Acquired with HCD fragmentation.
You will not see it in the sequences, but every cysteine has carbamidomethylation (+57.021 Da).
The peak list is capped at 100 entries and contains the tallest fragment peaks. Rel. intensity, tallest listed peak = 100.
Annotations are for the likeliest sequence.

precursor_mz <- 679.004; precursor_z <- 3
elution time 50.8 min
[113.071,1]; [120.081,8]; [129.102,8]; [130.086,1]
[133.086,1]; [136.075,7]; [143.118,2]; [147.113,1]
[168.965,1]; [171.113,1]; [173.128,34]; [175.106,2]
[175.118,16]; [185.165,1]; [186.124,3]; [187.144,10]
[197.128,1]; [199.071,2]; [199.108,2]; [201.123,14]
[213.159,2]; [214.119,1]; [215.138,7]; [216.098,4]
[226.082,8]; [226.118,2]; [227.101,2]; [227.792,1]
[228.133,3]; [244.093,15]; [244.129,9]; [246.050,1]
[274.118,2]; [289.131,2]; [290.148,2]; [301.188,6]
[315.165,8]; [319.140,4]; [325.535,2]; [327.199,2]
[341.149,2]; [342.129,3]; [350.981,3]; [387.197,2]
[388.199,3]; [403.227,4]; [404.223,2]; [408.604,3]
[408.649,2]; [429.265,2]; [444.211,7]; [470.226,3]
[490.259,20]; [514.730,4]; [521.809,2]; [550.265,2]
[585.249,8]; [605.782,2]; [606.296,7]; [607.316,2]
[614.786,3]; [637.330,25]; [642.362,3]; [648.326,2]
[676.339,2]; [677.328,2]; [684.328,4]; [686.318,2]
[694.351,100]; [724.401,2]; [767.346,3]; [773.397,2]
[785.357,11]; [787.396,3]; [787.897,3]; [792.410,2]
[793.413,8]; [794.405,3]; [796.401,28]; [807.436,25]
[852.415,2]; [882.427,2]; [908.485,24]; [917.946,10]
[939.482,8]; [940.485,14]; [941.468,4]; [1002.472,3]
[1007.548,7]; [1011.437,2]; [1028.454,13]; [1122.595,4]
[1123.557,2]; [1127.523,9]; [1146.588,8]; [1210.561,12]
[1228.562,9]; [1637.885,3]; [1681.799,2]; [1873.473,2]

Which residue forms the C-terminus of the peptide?
R, arginine.

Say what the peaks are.
694.351 = y6+, 173.128 = a2+, 796.401 = y14++, 637.330 = y5+, 807.436 = y7+, 908.485 = y8+, 490.259 = y4+, 175.118 = y1+, 244.093 = int NE, 201.123 = b2+, 1028.454 = b9+, 1210.561 = b11-H2O+, 187.144 = int TI-CO, 917.946 = y16++, 1228.562 = b11+, 244.129 = int DK, 1127.523 = b10+, 315.165 = b3+, 120.081 = immonium F, 585.249 = int PEDKD, 226.082 = int NE-H2O, 215.138 = int TI, 1007.548 = y9+, 444.211 = b4+, 216.098 = int NE-CO, 514.730 = b9++, 1122.595 = y10+, 403.227 = y3+, 787.897 = y14-NH3++, 342.129 = int PED, 614.786 = b11++, 470.226 = int PEDK, 787.396 = y14-H2O++, 228.133 = int LN, 143.118 = int IG-CO, 1011.437 = b9-NH3+, 227.101 = int EP, 605.782 = b11-H2O++, 852.415 = y15-NH3++, 676.339 = y6-H2O+, 677.328 = y6-NH3+, 290.148 = y2+, 404.223 = y7++, 199.108 = int EP-CO, 171.113 = int IG, 197.128 = int TI-H2O

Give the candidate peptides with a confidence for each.
SLNEPEDKDVTIGFSLDR
Assignment confidence: very high

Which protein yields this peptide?
Protein GPR107 (GPR107, Q5VW38), residues 75 to 92.